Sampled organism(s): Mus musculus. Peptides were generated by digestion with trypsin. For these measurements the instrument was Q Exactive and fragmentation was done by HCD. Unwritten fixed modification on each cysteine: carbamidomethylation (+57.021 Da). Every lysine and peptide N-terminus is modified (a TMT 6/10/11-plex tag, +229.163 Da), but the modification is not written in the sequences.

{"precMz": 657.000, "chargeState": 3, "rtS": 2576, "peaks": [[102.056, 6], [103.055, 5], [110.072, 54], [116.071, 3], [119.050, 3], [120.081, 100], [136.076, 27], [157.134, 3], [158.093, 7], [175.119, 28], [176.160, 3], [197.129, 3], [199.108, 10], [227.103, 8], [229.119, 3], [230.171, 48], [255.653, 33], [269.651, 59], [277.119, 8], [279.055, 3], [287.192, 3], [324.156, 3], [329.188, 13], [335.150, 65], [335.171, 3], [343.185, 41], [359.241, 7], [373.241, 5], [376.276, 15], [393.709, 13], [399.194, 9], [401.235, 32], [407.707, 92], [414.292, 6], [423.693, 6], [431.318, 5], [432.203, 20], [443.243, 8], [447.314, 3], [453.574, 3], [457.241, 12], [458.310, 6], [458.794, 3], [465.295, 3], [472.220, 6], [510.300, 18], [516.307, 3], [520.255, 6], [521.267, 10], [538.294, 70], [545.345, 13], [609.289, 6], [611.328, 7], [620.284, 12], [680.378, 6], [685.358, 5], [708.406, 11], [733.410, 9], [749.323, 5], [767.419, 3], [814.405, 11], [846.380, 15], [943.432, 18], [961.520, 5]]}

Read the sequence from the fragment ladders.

At charge 3+, a precursor m/z of 657.000 gives a neutral mass of 1967.978 Da.

y ladder (C-terminus first), start = water + proton (19.018):
y1 175.119: +156.101 = R
y2 335.150: +160.031 = C(+57.02)
y? 620.284: +285.134 = a gap (could be E + R, or V + W, in either order)
y? 749.323: +129.039 = E
y? 846.380: +97.057 = P
y? 943.432: +97.052 = P
Subtract the last y ion from the whole peptide (MH+): 1025.55 = residues left unassigned

With a proton (1.007) as the starting point, the b ladder from the N-terminus reads:
b1 287.192: +286.185 = G with the terminal +229.16
b2 401.235: +114.043 = N
b3 538.294: +137.059 = H
b4 685.358: +147.064 = F
b5 814.405: +129.047 = E

Between the cleavages of b 814.405 and y 943.432, by the precursor mass: 212.16 = a gap (could be L/I + V, in either order)

Partial sequence: GNHFE[212.16 Da]PPE[285.134 Da]CR.

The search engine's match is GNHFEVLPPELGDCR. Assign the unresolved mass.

212.16: VL, 212.152 by calculation
285.134: LGD, 285.132 by calculation
The whole peptide comes to 1967.973 Da, against 1967.978 measured.

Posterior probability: 99%
Annotated peaks: 102.056: immonium E, 110.072: immonium H, 120.081: immonium F, 158.093: y1-NH3+, 175.119: y1+, 199.108: internal PE-CO, 227.103: internal PE, 229.119: internal EV, 230.171: intact tag, 269.651: b3++, 277.119: internal FE, 287.192: b1+, 324.156: internal PPE, 335.150: y2+, 343.185: b4++, 373.241: a2+, 399.194: b5-NH3++, 401.235: b2+, 407.707: b5++, 423.693: y7++, 457.241: b6++, 472.220: y8++, 510.300: a3+, 521.267: b3-NH3+, 538.294: b3+, 609.289: internal PPELGD, 620.284: y5+, 685.358: b4+, 749.323: y6+, 814.405: b5+, 846.380: y7+, 943.432: y8+